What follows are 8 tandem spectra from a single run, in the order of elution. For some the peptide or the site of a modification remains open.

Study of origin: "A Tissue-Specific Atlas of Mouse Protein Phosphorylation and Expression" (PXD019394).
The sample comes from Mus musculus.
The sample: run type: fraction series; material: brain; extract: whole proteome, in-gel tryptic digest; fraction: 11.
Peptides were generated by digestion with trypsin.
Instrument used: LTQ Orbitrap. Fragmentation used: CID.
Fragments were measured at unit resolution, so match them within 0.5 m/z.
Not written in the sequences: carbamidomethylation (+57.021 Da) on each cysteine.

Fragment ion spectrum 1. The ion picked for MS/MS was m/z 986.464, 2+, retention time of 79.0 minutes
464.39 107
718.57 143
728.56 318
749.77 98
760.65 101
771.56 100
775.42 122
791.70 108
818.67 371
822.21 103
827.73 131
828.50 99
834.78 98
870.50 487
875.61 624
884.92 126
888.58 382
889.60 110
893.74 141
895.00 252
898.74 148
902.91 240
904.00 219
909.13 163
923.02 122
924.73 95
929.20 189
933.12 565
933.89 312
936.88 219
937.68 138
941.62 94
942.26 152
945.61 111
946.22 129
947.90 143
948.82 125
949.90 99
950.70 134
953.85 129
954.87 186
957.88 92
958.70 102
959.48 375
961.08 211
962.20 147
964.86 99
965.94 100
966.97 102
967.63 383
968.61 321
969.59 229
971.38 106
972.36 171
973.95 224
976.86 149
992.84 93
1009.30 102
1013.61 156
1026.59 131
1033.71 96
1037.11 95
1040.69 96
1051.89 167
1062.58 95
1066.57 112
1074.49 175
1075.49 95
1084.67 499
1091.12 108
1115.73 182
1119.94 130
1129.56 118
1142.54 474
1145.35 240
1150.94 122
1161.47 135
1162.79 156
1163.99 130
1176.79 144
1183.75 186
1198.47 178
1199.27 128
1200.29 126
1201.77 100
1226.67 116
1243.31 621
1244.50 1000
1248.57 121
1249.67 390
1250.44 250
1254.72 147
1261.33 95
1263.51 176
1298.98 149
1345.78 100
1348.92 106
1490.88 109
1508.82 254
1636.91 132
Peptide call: SGSAADTQAVADAVTYQLGF
Confidence in the match: very strong, 99%
Modifications: none
Calculated monoisotopic mass: 1970.9222 Da
Explained intensity: 28%
Neutral mass: 1970.913 Da
Order not shown by the fragments: S1-Q8, L18-F20
Ion assignments:
| m/z | ion |
|---|---|
| 464.39 | y4 |
| 718.57 | b8 |
| 728.56 | y6 |
| 771.56 | b9-18 |
| 827.73 | y7 |
| 870.50 | b10-18 |
| 888.58 | b10 |
| 889.60 | b10 M+1 |
| 898.74 | y8 |
| 941.62 | b11-18 |
| 959.48 | b11 |
| 1013.61 | y9 |
| 1074.49 | b12 |
| 1075.49 | b12 M+1 |
| 1084.67 | y10 |
| 1183.75 | y11 |
| 1226.67 | b14-18 |
| 1244.50 | b14 |
| 1254.72 | y12 |
| 1345.78 | b15 |
| 1490.88 | b16-18 |
| 1508.82 | b16 |
| 1636.91 | b17 |

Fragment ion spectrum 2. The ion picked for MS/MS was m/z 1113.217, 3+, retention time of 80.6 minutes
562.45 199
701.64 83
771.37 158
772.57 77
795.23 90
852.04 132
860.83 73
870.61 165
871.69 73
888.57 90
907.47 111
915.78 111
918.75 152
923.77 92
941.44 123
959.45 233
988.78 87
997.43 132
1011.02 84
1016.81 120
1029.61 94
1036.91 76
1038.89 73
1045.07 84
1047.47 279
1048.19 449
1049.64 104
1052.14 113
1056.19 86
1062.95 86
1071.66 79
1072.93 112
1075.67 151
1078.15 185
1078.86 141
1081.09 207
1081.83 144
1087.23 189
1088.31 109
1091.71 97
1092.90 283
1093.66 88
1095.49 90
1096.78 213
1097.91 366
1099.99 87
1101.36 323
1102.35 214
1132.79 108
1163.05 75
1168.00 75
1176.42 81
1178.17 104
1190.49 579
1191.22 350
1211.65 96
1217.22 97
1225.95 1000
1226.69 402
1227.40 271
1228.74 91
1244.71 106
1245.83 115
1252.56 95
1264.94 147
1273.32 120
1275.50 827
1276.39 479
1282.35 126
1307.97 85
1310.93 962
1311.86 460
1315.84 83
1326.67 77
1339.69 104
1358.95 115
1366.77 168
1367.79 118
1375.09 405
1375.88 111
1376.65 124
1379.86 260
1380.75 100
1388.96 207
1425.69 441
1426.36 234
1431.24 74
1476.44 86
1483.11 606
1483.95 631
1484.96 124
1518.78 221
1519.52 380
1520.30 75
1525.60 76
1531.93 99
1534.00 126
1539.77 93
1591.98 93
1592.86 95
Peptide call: SGSAADTQAVADAVTYQLGFHSIELNEPPLVH
Confidence in the match: very strong, 99%
Modifications: none
Calculated monoisotopic mass: 3336.6262 Da
Explained intensity: 36%
Neutral mass: 3336.629 Da
Order not shown by the fragments: S1-A5, A13-V14, T15-Y16, Q17-G19, F20-E27, P28-V31
Ion assignments:
| m/z | ion |
|---|---|
| 562.45 | y5 |
| 771.37 | b9-18 |
| 772.57 | b9-18 M+1 |
| 888.57 | b10 |
| 915.78 | y16^2 |
| 941.44 | b11-18 |
| 959.45 | b11 |
| 1036.91 | b21-18^2 |
| 1047.47 | y9 or y18^2 |
| 1132.79 | y20^2 |
| 1190.49 | y21^2 |
| 1225.95 | y22^2 |
| 1244.71 | b14 |
| 1275.50 | y23^2 |
| 1310.93 | y24^2 |
| 1375.09 | y25^2 |
| 1388.96 | b27^2 |
| 1425.69 | y26^2 |
| 1483.11 | y27^2 |
| 1531.93 | y13 |
| 1591.98 | b31^2 |

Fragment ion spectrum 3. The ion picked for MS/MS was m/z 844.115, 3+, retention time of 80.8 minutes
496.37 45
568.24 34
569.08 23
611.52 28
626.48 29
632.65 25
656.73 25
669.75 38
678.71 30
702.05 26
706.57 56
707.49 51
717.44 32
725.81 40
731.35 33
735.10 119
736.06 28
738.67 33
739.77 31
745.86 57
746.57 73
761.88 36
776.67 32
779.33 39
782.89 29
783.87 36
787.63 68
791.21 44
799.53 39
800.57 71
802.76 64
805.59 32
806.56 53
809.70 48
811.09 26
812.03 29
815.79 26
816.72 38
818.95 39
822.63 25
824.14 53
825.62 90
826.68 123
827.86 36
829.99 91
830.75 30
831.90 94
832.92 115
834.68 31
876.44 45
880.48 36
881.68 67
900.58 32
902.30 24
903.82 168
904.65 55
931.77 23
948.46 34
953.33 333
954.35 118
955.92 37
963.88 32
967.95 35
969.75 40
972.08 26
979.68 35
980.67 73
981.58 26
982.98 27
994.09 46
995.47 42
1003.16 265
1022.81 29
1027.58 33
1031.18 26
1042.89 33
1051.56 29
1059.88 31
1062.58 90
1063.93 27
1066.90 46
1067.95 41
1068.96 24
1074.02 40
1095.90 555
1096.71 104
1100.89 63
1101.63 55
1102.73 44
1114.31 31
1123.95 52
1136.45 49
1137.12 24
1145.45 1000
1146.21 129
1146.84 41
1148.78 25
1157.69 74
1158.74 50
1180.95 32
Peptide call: unidentified
Neutral mass: 2529.323 Da

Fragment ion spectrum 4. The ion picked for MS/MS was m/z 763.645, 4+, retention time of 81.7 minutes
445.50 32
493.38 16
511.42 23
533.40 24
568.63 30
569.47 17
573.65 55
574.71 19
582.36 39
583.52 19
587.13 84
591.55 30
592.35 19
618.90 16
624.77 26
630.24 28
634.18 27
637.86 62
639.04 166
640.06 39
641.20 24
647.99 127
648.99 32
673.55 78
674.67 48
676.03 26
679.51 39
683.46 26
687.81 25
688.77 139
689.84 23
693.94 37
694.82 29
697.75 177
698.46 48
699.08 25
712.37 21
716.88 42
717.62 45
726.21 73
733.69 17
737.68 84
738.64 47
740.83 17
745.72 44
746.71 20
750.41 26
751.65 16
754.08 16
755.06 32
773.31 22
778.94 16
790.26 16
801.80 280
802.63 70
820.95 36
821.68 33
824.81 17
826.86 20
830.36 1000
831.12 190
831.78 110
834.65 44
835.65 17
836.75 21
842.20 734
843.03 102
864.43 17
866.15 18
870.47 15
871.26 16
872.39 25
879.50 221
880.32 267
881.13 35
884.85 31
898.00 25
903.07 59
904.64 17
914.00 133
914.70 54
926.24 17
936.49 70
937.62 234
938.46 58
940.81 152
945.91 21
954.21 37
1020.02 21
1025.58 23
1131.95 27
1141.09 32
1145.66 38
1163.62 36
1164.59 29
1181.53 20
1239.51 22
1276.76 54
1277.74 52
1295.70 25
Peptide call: no peptide assigned
Neutral mass: 3050.551 Da

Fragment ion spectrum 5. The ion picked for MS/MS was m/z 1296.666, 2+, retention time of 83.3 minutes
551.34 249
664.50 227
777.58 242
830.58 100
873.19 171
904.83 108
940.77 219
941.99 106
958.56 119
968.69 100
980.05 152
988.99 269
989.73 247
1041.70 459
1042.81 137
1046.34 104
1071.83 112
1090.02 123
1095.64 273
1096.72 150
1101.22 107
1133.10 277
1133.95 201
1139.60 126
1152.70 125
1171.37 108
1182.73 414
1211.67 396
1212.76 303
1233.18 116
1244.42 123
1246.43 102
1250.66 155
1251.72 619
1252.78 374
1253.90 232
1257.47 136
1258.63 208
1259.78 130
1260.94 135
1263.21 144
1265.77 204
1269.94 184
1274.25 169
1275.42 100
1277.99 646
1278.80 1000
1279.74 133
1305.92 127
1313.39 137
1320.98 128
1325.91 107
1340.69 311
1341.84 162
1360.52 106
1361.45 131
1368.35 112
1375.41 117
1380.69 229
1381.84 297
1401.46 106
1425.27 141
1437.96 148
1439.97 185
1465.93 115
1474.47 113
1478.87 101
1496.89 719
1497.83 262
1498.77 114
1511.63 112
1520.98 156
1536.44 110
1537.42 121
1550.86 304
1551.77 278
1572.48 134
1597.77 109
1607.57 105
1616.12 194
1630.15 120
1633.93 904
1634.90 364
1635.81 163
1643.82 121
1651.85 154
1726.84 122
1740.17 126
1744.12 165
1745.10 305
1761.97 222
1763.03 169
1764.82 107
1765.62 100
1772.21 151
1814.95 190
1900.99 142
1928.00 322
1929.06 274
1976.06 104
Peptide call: LNVSSDTIQHGVEGLTYLLTESSK isolated at M+1
Confidence in the match: very strong, 99%
Modifications: none
Calculated monoisotopic mass: 2590.3126 Da
Explained intensity: 48%
Neutral mass: 2591.317 Da (M+1 peak)
Order not shown by the fragments: L1-N2, T7-I8, G14-L15, T20-K24
Ion assignments:
| m/z | ion |
|---|---|
| 551.34 | y5 |
| 664.50 | y6 |
| 777.58 | y7 |
| 830.58 | b8 |
| 958.56 | b9 |
| 1041.70 | y9 |
| 1042.81 | y9 M+1 |
| 1046.34 | y19^2 |
| 1095.64 | b10 |
| 1096.72 | b10 M+1 |
| 1133.10 | y21^2 |
| 1152.70 | b11 |
| 1182.73 | y22^2 |
| 1211.67 | y11 |
| 1212.76 | y11 M+1 |
| 1251.72 | b12 |
| 1252.78 | b12 M+1 |
| 1340.69 | y12 |
| 1341.84 | y12 M+1 |
| 1380.69 | b13 |
| 1439.97 | y13 |
| 1478.87 | y14-18 |
| 1496.89 | y14 |
| 1497.83 | y14 M+1 |
| 1550.86 | b15 |
| 1551.77 | b15 M+1 |
| 1633.93 | y15 |
| 1634.90 | y15 M+1 |
| 1651.85 | b16 |
| 1761.97 | y16 |
| 1763.03 | y16 M+1 |
| 1814.95 | b17 |
| 1928.00 | b18 |
| 1929.06 | b18 M+1 |
| 1976.06 | y18 |

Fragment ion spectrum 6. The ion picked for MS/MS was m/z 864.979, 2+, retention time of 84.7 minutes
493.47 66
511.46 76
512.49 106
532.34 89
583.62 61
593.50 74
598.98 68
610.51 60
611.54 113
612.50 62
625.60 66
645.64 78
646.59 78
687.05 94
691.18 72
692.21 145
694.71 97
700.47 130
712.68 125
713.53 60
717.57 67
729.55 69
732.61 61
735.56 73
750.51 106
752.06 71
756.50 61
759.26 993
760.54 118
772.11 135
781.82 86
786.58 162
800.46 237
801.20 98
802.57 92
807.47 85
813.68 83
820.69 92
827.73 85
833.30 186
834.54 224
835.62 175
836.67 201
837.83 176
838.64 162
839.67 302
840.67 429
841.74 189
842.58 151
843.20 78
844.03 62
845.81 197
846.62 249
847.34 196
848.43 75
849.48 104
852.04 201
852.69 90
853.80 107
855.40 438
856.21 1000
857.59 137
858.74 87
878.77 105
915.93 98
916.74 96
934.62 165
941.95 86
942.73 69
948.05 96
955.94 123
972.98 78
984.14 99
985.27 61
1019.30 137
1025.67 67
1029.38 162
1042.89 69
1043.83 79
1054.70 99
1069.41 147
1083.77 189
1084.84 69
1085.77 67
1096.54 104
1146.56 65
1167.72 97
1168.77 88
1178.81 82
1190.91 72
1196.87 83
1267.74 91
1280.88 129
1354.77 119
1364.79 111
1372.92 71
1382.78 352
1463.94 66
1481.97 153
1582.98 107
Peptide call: unknown
Neutral mass: 1727.943 Da

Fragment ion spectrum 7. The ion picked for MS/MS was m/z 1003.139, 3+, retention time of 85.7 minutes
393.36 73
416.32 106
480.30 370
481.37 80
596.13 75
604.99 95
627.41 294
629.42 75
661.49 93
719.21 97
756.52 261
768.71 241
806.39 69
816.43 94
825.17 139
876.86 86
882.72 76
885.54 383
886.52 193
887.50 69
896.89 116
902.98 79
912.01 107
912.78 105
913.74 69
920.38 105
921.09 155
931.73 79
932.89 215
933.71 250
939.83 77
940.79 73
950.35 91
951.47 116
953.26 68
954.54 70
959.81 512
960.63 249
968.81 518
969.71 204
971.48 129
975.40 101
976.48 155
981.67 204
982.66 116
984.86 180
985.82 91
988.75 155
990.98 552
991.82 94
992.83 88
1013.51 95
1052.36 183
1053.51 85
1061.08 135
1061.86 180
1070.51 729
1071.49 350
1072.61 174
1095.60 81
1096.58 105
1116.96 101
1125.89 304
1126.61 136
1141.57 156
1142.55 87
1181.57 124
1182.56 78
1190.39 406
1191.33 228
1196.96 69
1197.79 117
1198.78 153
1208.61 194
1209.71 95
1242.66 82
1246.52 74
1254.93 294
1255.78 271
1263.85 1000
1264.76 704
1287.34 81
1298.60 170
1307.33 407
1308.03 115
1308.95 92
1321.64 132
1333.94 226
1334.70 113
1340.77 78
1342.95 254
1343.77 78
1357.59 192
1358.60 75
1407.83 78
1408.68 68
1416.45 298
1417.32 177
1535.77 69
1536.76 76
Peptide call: HTEIDNQWAILDVLDTAGQEEFSAM[+15.9949]R isolated at M+2
Confidence in the match: very strong, 98%
Modifications: oxidation on M25
Calculated monoisotopic mass: 3004.3873 Da
Explained intensity: 48%
Neutral mass: 3006.395 Da (M+2 peak)
Order not shown by the fragments: H1-I4, D5-A9
Ion assignments:
| m/z | ion |
|---|---|
| 393.36 | y3 |
| 480.30 | y4 |
| 481.37 | b4 |
| 604.99 | b10^2 |
| 627.41 | y5 |
| 661.49 | b11^2 |
| 719.21 | b12^2 |
| 756.52 | y6 |
| 768.71 | b13^2 |
| 825.17 | b14^2 |
| 882.72 | b15^2 |
| 885.54 | y7 |
| 886.52 | y7 M+1 |
| 959.81 | b17-18^2 |
| 968.81 | b17^2 |
| 1013.51 | y8 |
| 1061.08 | b19^2 |
| 1070.51 | y9 |
| 1071.49 | y9 M+1 |
| 1095.60 | b9 |
| 1125.89 | b20^2 |
| 1141.57 | y10 |
| 1142.55 | y10 M+1 |
| 1190.39 | b21^2 |
| 1208.61 | b10 |
| 1209.71 | b10 M+1 |
| 1242.66 | y11 |
| 1263.85 | b22^2 |
| 1307.33 | b23^2 |
| 1342.95 | b24^2 |
| 1357.59 | y12 |
| 1358.60 | y12 M+1 |
| 1416.45 | b25^2 |
| 1535.77 | b13 |
| 1536.76 | b13 M+1 |

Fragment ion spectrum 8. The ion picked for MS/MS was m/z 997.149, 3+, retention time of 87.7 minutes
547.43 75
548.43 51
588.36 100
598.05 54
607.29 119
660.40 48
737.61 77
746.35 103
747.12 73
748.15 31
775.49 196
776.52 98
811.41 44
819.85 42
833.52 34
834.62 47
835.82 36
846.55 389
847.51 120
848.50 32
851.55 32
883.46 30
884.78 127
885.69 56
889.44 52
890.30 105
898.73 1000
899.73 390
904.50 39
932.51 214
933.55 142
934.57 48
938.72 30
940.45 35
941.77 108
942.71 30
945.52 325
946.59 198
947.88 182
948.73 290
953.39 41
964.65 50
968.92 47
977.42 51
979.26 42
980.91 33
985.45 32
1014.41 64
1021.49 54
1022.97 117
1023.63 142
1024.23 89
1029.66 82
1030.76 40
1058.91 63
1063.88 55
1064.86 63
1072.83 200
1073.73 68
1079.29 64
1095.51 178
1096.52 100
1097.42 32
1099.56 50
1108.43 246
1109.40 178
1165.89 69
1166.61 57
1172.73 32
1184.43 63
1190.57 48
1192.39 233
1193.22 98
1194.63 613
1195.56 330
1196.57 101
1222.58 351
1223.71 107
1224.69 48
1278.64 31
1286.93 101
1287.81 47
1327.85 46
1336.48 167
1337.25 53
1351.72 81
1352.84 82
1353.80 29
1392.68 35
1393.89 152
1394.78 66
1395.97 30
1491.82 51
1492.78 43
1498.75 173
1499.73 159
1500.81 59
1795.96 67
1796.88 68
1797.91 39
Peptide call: SKDEFPEVYVPTVFENYVADIEVDGK
Confidence in the match: very strong, 99%
Modifications: none
Calculated monoisotopic mass: 2988.4281 Da
Explained intensity: 67%
Neutral mass: 2988.425 Da
Order not shown by the fragments: S1-F5, P6-E7, P11-T12, G25-K26
Ion assignments:
| m/z | ion |
|---|---|
| 547.43 | y5 |
| 607.29 | b5 |
| 660.40 | y6 |
| 746.35 | b13^2 |
| 775.49 | y7 |
| 776.52 | y7 M+1 |
| 819.85 | b14^2 |
| 833.52 | b7 |
| 846.55 | y8 |
| 847.51 | y8 M+1 |
| 884.78 | b15^2 |
| 898.73 | y16^2 |
| 904.50 | a8 |
| 932.51 | b8 |
| 933.55 | b8 M+1 |
| 941.77 | b16^2 |
| 945.52 | y9 |
| 946.59 | y9 M+1 |
| 947.88 | y17^2 |
| 1022.97 | b17^2 |
| 1029.66 | y18^2 |
| 1072.83 | b18^2 |
| 1079.29 | y19^2 |
| 1095.51 | b9 |
| 1096.52 | b9 M+1 |
| 1108.43 | b19^2 or y10 |
| 1166.61 | a10 |
| 1192.39 | y21^2 |
| 1194.63 | b10 |
| 1195.56 | b10 M+1 |
| 1222.58 | y11 |
| 1223.71 | y11 M+1 |
| 1286.93 | b22^2 |
| 1336.48 | b23^2 |
| 1351.72 | y12 |
| 1352.84 | y12 M+1 |
| 1392.68 | b12 |
| 1393.89 | b24^2 |
| 1491.82 | b13 |
| 1492.78 | b13 M+1 |
| 1498.75 | y13 |
| 1499.73 | y13 M+1 |
| 1795.96 | y16 |
| 1796.88 | y16 M+1 |